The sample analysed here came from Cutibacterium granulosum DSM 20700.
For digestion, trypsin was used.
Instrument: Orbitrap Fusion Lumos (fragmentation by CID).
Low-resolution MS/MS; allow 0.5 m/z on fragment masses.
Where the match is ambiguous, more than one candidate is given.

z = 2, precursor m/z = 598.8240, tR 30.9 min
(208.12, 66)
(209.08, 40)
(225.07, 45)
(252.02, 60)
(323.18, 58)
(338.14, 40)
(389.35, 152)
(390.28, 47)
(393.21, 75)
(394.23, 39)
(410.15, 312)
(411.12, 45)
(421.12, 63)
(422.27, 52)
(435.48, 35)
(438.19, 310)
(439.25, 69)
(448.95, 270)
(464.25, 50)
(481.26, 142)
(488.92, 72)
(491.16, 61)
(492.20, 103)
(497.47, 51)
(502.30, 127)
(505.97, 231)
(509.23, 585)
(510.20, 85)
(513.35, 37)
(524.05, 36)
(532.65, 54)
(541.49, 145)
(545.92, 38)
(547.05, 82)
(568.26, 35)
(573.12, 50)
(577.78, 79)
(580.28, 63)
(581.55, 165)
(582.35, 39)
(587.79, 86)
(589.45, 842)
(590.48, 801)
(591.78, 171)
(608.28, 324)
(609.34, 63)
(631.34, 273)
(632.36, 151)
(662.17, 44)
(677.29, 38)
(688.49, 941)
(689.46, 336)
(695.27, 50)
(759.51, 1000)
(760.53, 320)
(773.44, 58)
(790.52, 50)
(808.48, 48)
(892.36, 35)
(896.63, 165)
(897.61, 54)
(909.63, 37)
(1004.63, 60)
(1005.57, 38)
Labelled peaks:
- 389.35: y3 +TIR
- 502.30: y4 +L
- 589.45: y5 +S
- 688.49: y6 +V
- 759.51: y7 +A
- 896.63: y8 +H
- 448.95: y8^2+
- 505.97: y9^2+ +N
- 541.49: y10^2+ +A
- 438.19: b4
- 509.23: b5 +A
- 608.28: b6 +V
- 695.27: b7 +S
- 808.48: b8 +L
- 909.63: b9 +T
- 421.12: b4-NH3
- 491.16: b5-H2O
- 492.20: b5-NH3
- 677.29: b7-H2O
- 790.52: b8-H2O
- 892.36: b9-NH3
- 1004.63: b10-H2O
- 481.26: a5
- 580.28: a6
- 390.28: y3 13C
- 439.25: b4 13C
- 510.20: b5 13C
- 609.34: b6 13C
- 689.46: y6 13C
- 760.53: y7 13C
- 897.61: y8 13C
Best candidate: DANHAVSLTIR
Chance of being right: 99%
Close rivals: none close
Elemental formula: C50H85N17O17; Calculated mass: 1195.6309 Da; Error: +2.1 ppm; Explained intensity: 68%; Bond coverage: 9 of 10; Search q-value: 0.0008; Measured neutral mass: 1195.633 Da; Peptide ends: one end was not made by the enzyme; Stretches of unproven order: I10-R11